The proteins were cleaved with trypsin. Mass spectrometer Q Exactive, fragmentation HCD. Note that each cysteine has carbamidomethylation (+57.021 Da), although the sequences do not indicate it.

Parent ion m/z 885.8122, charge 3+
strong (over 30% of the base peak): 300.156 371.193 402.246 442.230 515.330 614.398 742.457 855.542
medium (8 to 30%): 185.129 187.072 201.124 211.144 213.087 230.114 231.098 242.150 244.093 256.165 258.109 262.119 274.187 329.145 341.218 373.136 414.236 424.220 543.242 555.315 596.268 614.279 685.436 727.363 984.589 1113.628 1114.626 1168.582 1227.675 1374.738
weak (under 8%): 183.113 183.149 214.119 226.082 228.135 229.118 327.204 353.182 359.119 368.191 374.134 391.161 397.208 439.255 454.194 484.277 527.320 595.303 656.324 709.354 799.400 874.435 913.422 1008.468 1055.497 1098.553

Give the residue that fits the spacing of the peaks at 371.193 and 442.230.
The gap comes to 71.037. The residue that fits is alanine (A), residue mass 71.037.

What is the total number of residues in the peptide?
The peptide has 26 residues.

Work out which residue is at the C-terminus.
It is arginine (R).

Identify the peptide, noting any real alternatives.
1. ADIAALGDDALAALFNEELGAVIQVR (high, 90%)

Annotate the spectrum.
int(IA) 185.129
b2 187.072
int(DI-CO) 201.124
int(NE-H2O) 226.082
int(QV) 228.135
int(DI) 229.118
int(IQ) 242.150
int(NE) 244.093
int(IAA) 256.165
int(FN) 262.119
y2 274.187
b3 300.156
int(ALAA) 327.204
int(VIQ) 341.218
b4-H2O 353.182
int(GDDA) 359.119
b4 371.193
int(NEE) 373.136
int(FNE) 391.161
y3 402.246
a5 414.236
b5-H2O 424.220
b5 442.230
y4 515.330
a6 527.320
b6 555.315
y5 614.398
y6 685.436
b8-H2O 709.354
b8 727.363
y7 742.457
y8 855.542
b10 913.422
y9 984.589
y10 1113.628
y10 13C 1114.626
b13 1168.582
y11 1227.675
y12 1374.738

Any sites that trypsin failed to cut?
No missed sites.